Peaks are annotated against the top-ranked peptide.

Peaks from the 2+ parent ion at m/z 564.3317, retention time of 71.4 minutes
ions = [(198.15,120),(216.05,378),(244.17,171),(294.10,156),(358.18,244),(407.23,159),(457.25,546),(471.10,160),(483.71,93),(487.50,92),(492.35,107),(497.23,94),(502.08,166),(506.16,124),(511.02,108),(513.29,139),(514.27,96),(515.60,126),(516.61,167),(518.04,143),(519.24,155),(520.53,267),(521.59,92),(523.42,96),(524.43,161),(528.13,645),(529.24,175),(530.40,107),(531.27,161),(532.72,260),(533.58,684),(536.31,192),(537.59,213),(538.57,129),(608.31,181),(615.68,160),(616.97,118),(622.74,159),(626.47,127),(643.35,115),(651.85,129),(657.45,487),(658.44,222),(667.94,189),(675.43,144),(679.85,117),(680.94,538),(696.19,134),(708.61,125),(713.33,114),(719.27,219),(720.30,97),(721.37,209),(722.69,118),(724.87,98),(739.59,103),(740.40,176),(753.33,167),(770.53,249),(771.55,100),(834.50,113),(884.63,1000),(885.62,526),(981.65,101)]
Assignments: 294.10 y2 +FK; 407.23 y3 +L; 520.53 y4 +L; 657.45 y5 +H; 770.53 y6 +I; 884.63 y7 +N; 492.35 y8(2+) +V; 244.17 b2 +[+57.0215]-SV; 358.18 b3 +N; 608.31 b5 +IH; 721.37 b6 +L; 834.50 b7 +L; 981.65 b8 +F; 216.05 a2; 521.59 y4+i; 658.44 y5+i; 771.55 y6+i; 885.62 y7+i
Ranked matches:
1. [+57.0215]-SVNIHLLFK (80%)
Observed mass: 1126.649 Da

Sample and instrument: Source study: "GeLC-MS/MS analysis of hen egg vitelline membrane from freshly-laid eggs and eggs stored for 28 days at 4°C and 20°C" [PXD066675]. The sample analysed here came from Gallus gallus. The proteins were cleaved with trypsin. The peptides were measured on LTQ Orbitrap Velos. The fragment scans are low resolution (about ±0.5 m/z).